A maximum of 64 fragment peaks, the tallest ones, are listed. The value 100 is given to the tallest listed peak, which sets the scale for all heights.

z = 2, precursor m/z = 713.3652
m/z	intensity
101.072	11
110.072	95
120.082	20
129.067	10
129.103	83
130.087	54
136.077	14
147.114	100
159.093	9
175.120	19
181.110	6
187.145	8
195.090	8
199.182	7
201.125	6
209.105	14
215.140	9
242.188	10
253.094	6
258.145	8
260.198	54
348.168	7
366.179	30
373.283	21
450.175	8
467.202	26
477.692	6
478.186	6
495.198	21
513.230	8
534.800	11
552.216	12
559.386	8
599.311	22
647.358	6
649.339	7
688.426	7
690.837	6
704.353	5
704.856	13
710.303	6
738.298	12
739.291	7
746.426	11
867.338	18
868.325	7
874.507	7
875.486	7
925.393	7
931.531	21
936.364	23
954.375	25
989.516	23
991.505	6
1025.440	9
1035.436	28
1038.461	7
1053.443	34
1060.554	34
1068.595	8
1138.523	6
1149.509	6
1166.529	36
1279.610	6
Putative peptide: GANDHGWESVLLK 99%
Modified residues: none; Share of listed intensity explained: 71%; Cleavages seen: 10 of 12; Protein: Phosphatidyl synthase (CAALFM_C105160CA, A0A1D8PDH0); Residues: 346-358; Protein's organism: Candida albicans; Residues the ladder does not order: G1-A2, N3-D4
Fragment assignments:
101.072	11	a2
110.072	95	immonium H
120.082	20	none
129.067	10	b2
129.103	83	y1-H2O
130.087	54	y1-NH3
136.077	14	none
147.114	100	y1
159.093	9	immonium W
175.120	19	none
181.110	6	none
187.145	8	none
195.090	8	HG internal
199.182	7	none
201.125	6	none
209.105	14	none
215.140	9	none
242.188	10	y2-H2O
253.094	6	DH internal
258.145	8	none
260.198	54	y2
348.168	7	none
366.179	30	none
373.283	21	y3
450.175	8	none
467.202	26	a5
477.692	6	b9²⁺
478.186	6	none
495.198	21	b5
513.230	8	none
534.800	11	y9²⁺
552.216	12	b6
559.386	8	y5
599.311	22	none
647.358	6	none
649.339	7	y11²⁺
688.426	7	y6
690.837	6	none
704.353	5	precursor-H2O²⁺
704.856	13	precursor-NH3²⁺
710.303	6	a7
738.298	12	b7
739.291	7	none
746.426	11	none
867.338	18	b8
868.325	7	none
874.507	7	y7
875.486	7	none
925.393	7	none
931.531	21	y8
936.364	23	b9-H2O
954.375	25	b9
989.516	23	none
991.505	6	none
1025.440	9	none
1035.436	28	b10-H2O
1038.461	7	none
1053.443	34	b10
1060.554	34	none
1068.595	8	y9
1138.523	6	none
1149.509	6	b11-NH3
1166.529	36	b11
1279.610	6	b12

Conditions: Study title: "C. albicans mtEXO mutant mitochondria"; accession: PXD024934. The material is from Candida albicans. Recorded for this sample: material: isolated mitochondria; extract: FASP trypsin digest. Enzyme used for proteolysis: trypsin. Instrument used: LTQ Orbitrap Elite. Fragmentation used: HCD.